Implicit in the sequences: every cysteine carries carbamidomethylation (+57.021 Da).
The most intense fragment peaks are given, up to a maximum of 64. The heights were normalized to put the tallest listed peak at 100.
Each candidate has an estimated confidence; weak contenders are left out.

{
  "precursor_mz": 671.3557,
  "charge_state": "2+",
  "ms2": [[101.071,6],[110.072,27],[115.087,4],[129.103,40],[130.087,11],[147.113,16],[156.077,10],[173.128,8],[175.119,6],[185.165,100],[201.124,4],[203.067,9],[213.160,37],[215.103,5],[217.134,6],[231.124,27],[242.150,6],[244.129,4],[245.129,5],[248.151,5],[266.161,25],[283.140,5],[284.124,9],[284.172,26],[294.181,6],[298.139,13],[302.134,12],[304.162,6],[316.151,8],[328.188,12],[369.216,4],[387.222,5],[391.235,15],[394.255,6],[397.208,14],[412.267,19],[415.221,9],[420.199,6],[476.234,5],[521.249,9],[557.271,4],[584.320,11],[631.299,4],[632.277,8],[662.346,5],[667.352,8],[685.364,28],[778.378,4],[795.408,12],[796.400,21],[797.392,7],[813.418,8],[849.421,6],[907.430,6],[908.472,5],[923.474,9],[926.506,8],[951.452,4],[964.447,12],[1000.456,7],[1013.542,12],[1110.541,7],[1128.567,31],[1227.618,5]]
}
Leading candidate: TSRPSPSHTPFK
Probability: 0.90
PTMs: none | Intensity explained: 22% | Backbone bonds with an ion: 4 of 11 | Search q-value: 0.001 | Protein match: RNA binding protein Jsn1 (NCU06199, Q7SBC4) | Location: 166-177 | Order taken from the database: T1-S5, P6-T9
Fragment annotation:
129.10,y1-H2O
110.07,H immonium
796.40,y7-NH3
147.11,y1
391.24,y3
795.41,y7-H2O
130.09,y1-NH3
813.42,y7
294.18,y2
662.35,prec-H2O^2
476.23,b9^2
951.45,b9

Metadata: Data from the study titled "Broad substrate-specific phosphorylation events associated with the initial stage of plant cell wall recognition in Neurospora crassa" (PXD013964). organism=Neurospora crassa. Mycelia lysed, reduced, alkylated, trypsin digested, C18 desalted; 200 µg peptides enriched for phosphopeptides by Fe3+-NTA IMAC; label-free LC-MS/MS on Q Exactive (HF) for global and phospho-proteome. Conditions of this sample: strain: FGSC 2489; genotype: wild type; medium: Vogel's salts, pre-grown on 2% sucrose; treatment: D-galacturonic acid + L-rhamnose; dose: 1 mM each; time: 2 minute. Protease used: trypsin.